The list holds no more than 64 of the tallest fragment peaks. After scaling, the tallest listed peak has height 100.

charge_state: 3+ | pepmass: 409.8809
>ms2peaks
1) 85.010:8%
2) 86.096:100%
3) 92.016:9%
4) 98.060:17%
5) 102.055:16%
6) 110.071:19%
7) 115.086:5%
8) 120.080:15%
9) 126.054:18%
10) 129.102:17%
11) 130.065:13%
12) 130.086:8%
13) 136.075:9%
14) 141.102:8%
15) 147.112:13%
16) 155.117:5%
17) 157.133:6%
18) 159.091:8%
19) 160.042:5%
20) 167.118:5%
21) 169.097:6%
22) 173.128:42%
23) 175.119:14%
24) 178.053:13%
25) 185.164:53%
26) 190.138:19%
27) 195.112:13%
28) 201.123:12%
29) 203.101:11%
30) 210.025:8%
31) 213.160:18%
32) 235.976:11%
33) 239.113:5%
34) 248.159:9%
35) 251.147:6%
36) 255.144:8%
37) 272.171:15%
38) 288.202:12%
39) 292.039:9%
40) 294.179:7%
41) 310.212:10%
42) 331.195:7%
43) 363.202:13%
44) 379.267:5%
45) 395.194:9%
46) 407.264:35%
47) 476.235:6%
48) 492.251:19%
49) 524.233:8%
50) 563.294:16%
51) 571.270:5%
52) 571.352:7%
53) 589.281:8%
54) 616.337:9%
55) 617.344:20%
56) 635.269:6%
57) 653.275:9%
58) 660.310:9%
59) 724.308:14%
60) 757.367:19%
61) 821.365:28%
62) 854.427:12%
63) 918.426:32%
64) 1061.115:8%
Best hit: VLPPPAEEM[Oxidation]TK, 99%
Share of listed intensity explained: 48%
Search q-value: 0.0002
Precursor neutral mass: 1226.621 Da
Specificity: one end was not made by the enzyme
Matched peaks:
m/z 86.10: L/I immonium
m/z 102.06: E immonium
m/z 129.10: y1-H2O
m/z 130.09: y1-NH3
m/z 147.11: y1
m/z 185.16: a2
m/z 213.16: b2
m/z 248.16: y2
m/z 310.21: b3
m/z 331.20: y3-CH4SO
m/z 363.20: int PPPA
m/z 379.27: a4
m/z 395.19: y3
m/z 407.26: b4
m/z 524.23: y4
m/z 589.28: y5-CH4SO
m/z 635.27: y5-H2O
m/z 653.28: y5
m/z 724.31: y6
m/z 757.37: y7-CH4SO
m/z 821.37: y7
m/z 918.43: y8

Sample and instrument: Species sampled: Mus musculus. The sample: strain: C57BL/6J; material: testis; time: 8 weeks of age; extract: calmodulin immunoprecipitation eluate. The digestion used trypsin. Instrument for these spectra: Q Exactive HF. Where isotope peaks gave a fragment's charge, it was converted to its singly charged m/z.